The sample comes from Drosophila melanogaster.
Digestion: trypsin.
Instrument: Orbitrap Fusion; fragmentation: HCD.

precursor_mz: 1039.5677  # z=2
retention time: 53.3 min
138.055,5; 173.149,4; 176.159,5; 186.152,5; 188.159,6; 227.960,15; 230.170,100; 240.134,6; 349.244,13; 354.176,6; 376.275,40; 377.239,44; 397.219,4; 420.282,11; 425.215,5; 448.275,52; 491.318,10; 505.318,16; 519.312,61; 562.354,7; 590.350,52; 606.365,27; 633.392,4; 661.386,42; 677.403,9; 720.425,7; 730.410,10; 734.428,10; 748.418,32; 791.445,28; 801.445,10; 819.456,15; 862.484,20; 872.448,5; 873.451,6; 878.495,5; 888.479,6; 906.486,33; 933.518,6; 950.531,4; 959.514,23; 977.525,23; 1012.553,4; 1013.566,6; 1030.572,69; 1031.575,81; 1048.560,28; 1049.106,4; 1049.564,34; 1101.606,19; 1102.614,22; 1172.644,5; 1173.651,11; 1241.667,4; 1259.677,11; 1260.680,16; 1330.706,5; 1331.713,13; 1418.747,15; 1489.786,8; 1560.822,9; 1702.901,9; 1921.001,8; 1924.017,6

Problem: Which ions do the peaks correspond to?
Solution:
376.28: y1
505.32: y2
606.37: y3
677.40: y4
734.43: y5
791.45: y6
862.48: y7
933.52: y8
1030.57: y9
1101.61: y10
1172.64: y11
1259.68: y12
1330.71: y13
377.24: b1
448.28: b2
519.31: b3
590.35: b4
661.39: b5
748.42: b6
819.46: b7
906.49: b8
977.53: b9
1048.56: b10
1012.55: y9-18
1241.67: y12-18
730.41: b6-18
801.45: b7-18
888.48: b8-18
959.51: b9-18
349.24: a1
420.28: a2
491.32: a3
562.35: a4
633.39: a5
720.43: a6
878.50: a8
240.13: internal-AAP
354.18: internal-PAAGG
425.22: internal-PAAGGA
230.17: whole tag
1031.58: y9 iso1
1049.56: b10 iso1
1102.61: y10 iso1
1260.68: y12 iso1

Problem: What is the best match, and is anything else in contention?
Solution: (tmt)-FAAAASASAAPAAGGATEK(tmt) [0.99]

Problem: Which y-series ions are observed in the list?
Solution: y1, y2, y3, y4, y5, y6, y7, y8, y9, y10, y11, y12 and y13.